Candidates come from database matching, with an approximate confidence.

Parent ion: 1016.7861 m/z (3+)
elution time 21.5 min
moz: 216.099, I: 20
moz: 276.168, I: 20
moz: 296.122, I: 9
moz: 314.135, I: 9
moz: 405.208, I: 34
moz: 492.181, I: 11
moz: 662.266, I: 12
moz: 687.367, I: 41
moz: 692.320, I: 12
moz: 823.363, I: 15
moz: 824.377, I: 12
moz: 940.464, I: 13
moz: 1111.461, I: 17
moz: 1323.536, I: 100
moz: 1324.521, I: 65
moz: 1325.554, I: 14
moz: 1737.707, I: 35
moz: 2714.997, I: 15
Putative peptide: SQEM[+15.9949]VHLVNKEPSETPDQC[+57.0215]MTADETR (0.90)
Mods: oxidation on M4 and carbamidomethylation on C19; Monoisotopic mass: 3047.3271 Da; Precursor mass error: +3.1 ppm; Share of listed intensity explained: 68%; Backbone bonds with an ion: 10 of 25; Source protein: CD44 antigen (Cd44, P15379); Position in protein: 742-767; Taxon: Mus musculus; Neutral mass: 3047.336 Da; Residues the ladder does not order: S1-Q2, E3-M4, V5-V8, N9-E11, P12-T15, P16-D17, Q18-C19, T21-D23, T25-R26
Peak labels:
216.099: b2
276.168: y2
314.135: EPS internal
405.208: y3
492.181: b4
662.266: y11++
692.320: y6
823.363: y7
824.377: b7-NH3
940.464: b8
1111.461: y9
1323.536: y11
1737.707: y15

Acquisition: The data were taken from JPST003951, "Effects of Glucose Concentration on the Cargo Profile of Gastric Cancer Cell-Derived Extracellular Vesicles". Biological source: Mus musculus. Experimental condition: strain: GAN-KP gastric cancer cells; material: extracellular vesicles from conditioned medium. Peptides were produced with trypsin as the protease. Spectra were acquired on Q Exactive.